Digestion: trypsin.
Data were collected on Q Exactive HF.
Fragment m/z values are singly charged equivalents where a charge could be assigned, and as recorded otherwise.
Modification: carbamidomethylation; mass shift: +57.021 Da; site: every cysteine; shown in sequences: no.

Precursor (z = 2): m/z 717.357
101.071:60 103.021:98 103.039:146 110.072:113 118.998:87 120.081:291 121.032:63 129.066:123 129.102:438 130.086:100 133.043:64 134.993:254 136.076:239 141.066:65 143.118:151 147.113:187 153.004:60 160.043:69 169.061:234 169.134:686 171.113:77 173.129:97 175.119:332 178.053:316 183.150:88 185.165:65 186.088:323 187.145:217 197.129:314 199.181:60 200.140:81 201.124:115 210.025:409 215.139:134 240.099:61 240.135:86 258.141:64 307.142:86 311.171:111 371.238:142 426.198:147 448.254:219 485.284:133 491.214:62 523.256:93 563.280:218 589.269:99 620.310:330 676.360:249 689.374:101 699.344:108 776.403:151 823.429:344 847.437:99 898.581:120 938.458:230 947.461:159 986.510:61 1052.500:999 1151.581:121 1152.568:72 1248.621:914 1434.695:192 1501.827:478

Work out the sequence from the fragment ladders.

With m/z 717.357 and charge 2+, the precursor has a neutral mass of 1432.699 Da.

Starting from water plus a proton (19.018), the y series reads from the C-terminus:
y1 175.119: +156.101 = R
y ion 448.254: +273.135 = a gap, left open
y ion 563.280: +115.026 = D
y ion 676.360: +113.080 = L/I
y ion 823.429: +147.069 = F
y ion 938.458: +115.029 = D
y ion 1052.500: +114.042 = N
y ion 1151.581: +99.081 = V
y ion 1248.621: +97.040 = P
Gap between the last y ion and the whole peptide (MH+): 185.09 = maybe A + N, or G + Q; order not shown

Result: (185.09 Da)PVNDFLD(273.135 Da)R, incomplete where a mass is shown. L stands for leucine or isoleucine, which have the same mass.

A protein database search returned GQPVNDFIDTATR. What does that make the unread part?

185.09 = GQ (calculated 185.080)
273.135 = TAT (calculated 273.132)
Its calculated mass is 1432.695 Da, and the precursor gives 1432.699.

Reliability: very high, 99%
Peak assignments: y1+ 175.119 | y4+ 448.254 | y5+ 563.280 | y6+ 676.360 | y7+ 823.429 | y8+ 938.458 | y9+ 1052.500 | y10+ 1151.581 | y11+ 1248.621 | b2+ 186.088 | b2-NH3+ 169.061 | int(PVN) 311.171 | int(PVND) 426.198 | int(DFID) 491.214 | imm Q 101.071 | imm F 120.081